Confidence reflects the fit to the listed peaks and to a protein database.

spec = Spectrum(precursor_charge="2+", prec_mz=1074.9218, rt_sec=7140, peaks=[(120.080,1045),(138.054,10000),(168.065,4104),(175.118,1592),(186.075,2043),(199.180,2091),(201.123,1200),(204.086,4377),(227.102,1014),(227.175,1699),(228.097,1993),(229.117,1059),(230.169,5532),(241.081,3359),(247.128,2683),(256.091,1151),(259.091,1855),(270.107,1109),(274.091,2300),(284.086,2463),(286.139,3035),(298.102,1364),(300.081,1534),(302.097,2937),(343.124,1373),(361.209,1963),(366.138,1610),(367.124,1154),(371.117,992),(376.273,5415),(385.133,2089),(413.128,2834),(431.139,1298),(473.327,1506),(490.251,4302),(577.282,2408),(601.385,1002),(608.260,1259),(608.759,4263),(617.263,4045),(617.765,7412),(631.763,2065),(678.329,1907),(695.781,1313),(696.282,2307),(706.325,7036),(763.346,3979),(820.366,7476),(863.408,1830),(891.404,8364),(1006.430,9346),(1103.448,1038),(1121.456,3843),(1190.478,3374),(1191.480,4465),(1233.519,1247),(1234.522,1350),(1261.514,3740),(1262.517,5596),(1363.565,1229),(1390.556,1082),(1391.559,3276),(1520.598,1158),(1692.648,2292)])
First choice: (+229.16)-MESEGGADDS(+79.97)AEEGDLLD
Confidence in the match: almost certain
Modifications: a TMT 6/10/11-plex tag on the N-terminus and phosphorylation on S10
Monoisotopic mass: 2147.8293 Da
Precursor error: -0.1 ppm
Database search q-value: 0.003
Protein match: Heterogeneous nuclear ribonucleoproteins C1/C2 (HNRNPC, P07910)
Position in protein: 251-268
Precursor neutral mass: 2147.829 Da
Termini: one end was not made by the enzyme
Order not fixed by the main ion series: S10-L16, L17-D18
Fragment matches:
| m/z | ion |
|---|---|
| 247.13 | y(2) +LD |
| 361.21 | b(1) +(+229.16)-M |
| 490.25 | b(2) +E |
| 577.28 | b(3) +S |
| 706.33 | b(4) +E |
| 763.35 | b(5) +G |
| 820.37 | b(6) +G |
| 891.40 | b(7) +A |
| 1006.43 | b(8) +D |
| 1121.46 | b(9) +D |
| 229.12 | y(2)-H2O |
| 1103.45 | b(9)-H2O |
| 1190.48 | b(10)-H3PO4 |
| 1261.51 | b(11)-H3PO4 |
| 1390.56 | b(12)-H3PO4 |
| 678.33 | a(4) |
| 863.41 | a(7) |
| 286.14 | GDL internal |
| 302.10 | ADD internal |
| 431.14 | EEGD internal |
| 230.17 | whole tag |
| 1191.48 | b(10)-H3PO4 13C |
| 1262.52 | b(11)-H3PO4 13C |

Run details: organism=Homo sapiens. The study compares the proteome and phosphoproteome of the K562 chronic myeloid leukemia cell line with an imatinib-resistant derivative (ImR), cultured with or without imatinib, to find mediators of tyrosine kinase inhibitor resistance. Further TMT plexes compare ImR cells with LIN28A shRNA knockdown against scrambled control, and K562 cells overexpressing LIN28A against empty vector. Each run is a high-pH fraction of one multiplexed TMT-11plex pool, so conditions are mixed within each run. Sample conditions: material: cells; medium: IMDM with GlutaMAX and 10% fetal bovine serum; extract: pSer/pThr phosphopeptides (Ti4+-IMAC). The protein sample was treated with trypsin for digestion. Tandem mass spectra were obtained on Q Exactive Plus by means of HCD fragmentation.